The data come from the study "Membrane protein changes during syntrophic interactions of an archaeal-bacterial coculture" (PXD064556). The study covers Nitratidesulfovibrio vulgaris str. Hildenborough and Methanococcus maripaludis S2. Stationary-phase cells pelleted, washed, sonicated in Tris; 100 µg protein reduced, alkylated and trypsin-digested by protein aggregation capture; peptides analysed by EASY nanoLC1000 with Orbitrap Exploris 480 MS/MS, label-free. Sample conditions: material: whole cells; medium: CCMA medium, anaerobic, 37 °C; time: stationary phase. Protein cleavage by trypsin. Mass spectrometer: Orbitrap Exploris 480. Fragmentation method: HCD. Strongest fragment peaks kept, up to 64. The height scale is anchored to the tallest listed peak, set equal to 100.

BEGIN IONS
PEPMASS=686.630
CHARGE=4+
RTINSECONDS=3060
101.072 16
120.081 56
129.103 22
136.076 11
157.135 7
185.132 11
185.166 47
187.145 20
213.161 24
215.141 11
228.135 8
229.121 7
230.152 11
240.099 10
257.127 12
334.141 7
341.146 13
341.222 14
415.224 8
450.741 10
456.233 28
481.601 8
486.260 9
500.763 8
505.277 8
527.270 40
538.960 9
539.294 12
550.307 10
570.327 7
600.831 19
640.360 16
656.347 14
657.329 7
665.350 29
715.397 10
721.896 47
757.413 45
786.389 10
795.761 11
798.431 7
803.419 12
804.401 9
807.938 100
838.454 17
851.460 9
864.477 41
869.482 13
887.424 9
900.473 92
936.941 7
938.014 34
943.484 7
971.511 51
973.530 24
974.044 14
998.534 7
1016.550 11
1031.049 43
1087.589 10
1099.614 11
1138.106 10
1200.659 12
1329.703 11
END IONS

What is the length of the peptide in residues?
Peptide length = 25 residues.

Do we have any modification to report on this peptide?
No, there is none to report.

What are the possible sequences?
1. LVQQTIDAFITAIETKAPYLAGHSR 99%

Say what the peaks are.
456.233 y4
527.270 y5
640.360 y6
803.419 y7
900.473 y8
450.741 y8 2+
971.511 y9
486.260 y9 2+
1099.614 y10
550.307 y10 2+
1200.659 y11
600.831 y11 2+
1329.703 y12
665.350 y12 2+
721.896 y13 2+
481.601 y13 3+
757.413 y14 2+
505.277 y14 3+
807.938 y15 2+
538.960 y15 3+
864.477 y16 2+
938.014 y17 2+
973.530 y18 2+
1031.049 y19 2+
1087.589 y20 2+
1138.106 y21 2+
213.161 b2
341.222 b3
570.327 b5
798.431 b7
869.482 b8
1016.550 b9
786.389 y7-NH3
656.347 y12-H2O 2+
851.460 b8-H2O
998.534 b9-H2O
185.166 a2
187.145 internal-TI-CO
215.141 internal-TI
228.135 internal-VQ
229.121 internal-ID
230.152 internal-TK
257.127 internal-QQ
334.141 internal-DAF
415.224 internal-TAIE
101.072 immonium Q
120.081 immonium F
136.076 immonium Y
539.294 y15 3+ M+1